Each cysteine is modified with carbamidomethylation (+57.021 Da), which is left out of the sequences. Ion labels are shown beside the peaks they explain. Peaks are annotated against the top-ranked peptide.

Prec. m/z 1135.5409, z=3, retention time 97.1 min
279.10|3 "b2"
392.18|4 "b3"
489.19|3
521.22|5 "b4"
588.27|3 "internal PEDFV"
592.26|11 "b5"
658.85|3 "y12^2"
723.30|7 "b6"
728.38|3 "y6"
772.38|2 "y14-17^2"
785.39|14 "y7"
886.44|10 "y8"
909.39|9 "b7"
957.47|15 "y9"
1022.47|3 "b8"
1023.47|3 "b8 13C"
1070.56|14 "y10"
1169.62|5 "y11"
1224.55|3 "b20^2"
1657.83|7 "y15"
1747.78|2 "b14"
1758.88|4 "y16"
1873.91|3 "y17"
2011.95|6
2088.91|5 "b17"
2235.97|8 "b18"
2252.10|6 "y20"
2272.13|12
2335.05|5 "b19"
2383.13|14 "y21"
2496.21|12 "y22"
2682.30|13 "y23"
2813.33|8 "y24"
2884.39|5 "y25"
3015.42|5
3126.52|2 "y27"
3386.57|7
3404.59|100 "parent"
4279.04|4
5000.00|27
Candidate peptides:
1. DYIEAMWLMLQHDTPEDFVIATGETHSVR - 99%
PTMs: none | Mass error: +4.6 ppm | Explained intensity: 83% | Bond coverage: 18 of 28 | Measured neutral mass: 3403.601 Da | Stretches of unproven order: D1-Y2, L10-H12, P15-D17, E24-R29

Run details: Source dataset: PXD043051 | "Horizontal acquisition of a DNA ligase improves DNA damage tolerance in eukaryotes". organism=Adineta vaga. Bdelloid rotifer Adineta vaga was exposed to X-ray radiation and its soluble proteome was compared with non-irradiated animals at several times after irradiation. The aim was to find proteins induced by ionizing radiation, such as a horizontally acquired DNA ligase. The sample: material: whole animal soluble protein extract. Proteins were subjected to digestion with trypsin. What were the spectra measured on? timsTOF Pro.